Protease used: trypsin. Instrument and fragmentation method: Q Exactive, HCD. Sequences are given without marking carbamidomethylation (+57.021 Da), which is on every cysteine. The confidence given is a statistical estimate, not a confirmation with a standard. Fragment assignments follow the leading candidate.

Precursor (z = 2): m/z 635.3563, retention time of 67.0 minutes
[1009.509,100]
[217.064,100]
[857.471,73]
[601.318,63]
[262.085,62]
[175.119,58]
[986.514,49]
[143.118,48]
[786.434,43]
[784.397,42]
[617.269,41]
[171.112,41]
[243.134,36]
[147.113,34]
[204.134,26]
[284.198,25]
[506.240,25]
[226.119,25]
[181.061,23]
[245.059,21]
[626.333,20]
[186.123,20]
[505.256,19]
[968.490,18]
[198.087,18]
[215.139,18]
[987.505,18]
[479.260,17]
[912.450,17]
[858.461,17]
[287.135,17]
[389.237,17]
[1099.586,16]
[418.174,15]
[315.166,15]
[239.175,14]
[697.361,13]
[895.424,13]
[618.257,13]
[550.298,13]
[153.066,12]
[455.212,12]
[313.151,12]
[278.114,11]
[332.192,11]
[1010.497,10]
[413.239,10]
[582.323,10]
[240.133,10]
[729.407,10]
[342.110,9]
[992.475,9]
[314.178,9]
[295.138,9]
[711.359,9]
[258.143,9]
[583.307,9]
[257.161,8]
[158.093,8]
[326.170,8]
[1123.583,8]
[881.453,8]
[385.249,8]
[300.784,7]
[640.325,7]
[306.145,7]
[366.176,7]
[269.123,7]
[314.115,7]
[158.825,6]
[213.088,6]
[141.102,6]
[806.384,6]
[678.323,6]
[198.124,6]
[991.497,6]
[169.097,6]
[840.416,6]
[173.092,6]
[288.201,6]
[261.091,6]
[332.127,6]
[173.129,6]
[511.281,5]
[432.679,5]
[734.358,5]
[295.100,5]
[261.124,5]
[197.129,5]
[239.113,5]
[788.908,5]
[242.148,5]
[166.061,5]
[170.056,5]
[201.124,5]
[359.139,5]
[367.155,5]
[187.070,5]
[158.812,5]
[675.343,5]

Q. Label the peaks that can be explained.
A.
y8: 857.471
y5: 601.318
y9: 986.514
a2: 143.118
y7: 786.434
b2: 171.112
y1: 147.113
b3: 284.198
y3: 389.237
y10++: 550.298
internal PDLE: 455.212
b4: 413.239
y6: 729.407
y2-H2O: 258.143
y5-H2O: 583.307
internal AGK: 257.161
internal PDL: 326.170

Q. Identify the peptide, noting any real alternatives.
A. {"GLLEAGKPDLEK": "secure"}
Looks chimeric with: M(+15.99)NPQSAFFQGK (2+, m/z 635.80): y2 204.134, b2 262.085, y3 332.192, b3 359.139, y4 479.260, y6 697.361, y7 784.397, y8 912.450, y9 1009.509